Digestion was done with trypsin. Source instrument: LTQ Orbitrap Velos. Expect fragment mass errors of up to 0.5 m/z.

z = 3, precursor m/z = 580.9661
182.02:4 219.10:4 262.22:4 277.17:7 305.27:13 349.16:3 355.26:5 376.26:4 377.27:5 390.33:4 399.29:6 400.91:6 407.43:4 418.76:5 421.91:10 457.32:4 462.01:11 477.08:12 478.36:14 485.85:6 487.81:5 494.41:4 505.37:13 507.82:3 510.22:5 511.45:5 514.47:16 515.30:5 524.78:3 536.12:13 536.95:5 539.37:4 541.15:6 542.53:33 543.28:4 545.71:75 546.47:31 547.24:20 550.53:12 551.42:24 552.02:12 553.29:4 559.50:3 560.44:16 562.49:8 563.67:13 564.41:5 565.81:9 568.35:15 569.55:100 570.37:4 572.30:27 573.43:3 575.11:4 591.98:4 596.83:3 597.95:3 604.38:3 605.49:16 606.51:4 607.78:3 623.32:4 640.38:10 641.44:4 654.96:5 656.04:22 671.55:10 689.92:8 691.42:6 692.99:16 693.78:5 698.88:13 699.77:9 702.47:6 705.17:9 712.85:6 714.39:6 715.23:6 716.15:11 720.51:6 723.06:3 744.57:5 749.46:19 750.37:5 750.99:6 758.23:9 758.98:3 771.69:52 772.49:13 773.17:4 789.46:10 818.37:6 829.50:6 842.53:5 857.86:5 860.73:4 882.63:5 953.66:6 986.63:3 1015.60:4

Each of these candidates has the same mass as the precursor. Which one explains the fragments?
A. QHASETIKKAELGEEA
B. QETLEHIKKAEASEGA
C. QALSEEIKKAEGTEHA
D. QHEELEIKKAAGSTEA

C
Match counts for b and y ions: 5 for A, 4 for B, 13 for C and 7 for D.

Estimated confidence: very high, 99%
Matched peaks: 457.32 y_4, 714.39 y_7, 842.53 y_8, 421.91 y_8++, 542.53 y_10++, 671.55 y_12++, 771.69 y_14++, 758.23 b_14++, 551.42 b_15+++, 640.38 b_6-H2O, 505.37 b_9-H2O++, 605.49 b_11-H2O++, 477.08 y_13+++ or y_9-H2O++, 514.47 b_9++ or y_5, 641.44 b_6-H2O 13C